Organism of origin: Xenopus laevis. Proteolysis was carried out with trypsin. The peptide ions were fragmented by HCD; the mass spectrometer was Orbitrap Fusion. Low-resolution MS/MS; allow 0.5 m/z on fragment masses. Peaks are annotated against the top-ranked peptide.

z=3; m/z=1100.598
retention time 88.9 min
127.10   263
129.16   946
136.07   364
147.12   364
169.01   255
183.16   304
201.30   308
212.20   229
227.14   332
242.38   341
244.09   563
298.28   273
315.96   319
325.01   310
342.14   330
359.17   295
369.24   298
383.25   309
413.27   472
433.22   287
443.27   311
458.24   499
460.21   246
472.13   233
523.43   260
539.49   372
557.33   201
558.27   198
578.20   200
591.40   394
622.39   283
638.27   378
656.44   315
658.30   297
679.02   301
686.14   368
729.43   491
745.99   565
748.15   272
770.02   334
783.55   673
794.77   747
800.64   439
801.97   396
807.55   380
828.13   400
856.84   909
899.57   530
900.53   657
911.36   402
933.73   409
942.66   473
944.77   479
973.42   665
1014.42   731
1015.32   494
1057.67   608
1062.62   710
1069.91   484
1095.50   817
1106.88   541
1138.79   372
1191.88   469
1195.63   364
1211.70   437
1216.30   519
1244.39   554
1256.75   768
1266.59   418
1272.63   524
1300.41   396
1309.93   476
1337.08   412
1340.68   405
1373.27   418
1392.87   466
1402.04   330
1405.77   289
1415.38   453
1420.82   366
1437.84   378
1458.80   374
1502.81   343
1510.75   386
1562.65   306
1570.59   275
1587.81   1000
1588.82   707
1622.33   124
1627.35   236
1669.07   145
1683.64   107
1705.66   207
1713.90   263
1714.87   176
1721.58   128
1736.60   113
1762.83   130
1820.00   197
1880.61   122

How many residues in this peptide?
Residue count: 30.

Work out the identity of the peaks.
147.12 is y1 +K, 729.43 is y7, 899.57 is y9 +GI, 1062.62 is y10 +Y, 1587.81 is y15, 794.77 is y15++, 973.42 is y18++ +PLF, 1095.50 is y20++ +ED, 1272.63 is y23++ +EKP, 458.24 is b4, 557.33 is b5 +V, 658.30 is b6 +T, 783.55 is b14++, 856.84 is b15++ +F, 933.73 is b26+++, 212.20 is b2-H2O, 136.07 is immonium Y, 1588.82 is y15 iso1

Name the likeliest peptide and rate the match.
KTLDVTVEKPEDPLFPADELYGIVGANLKK, probability 99%

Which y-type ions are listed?
y1, y7, y9, y10, y15, y18, y20 and y23.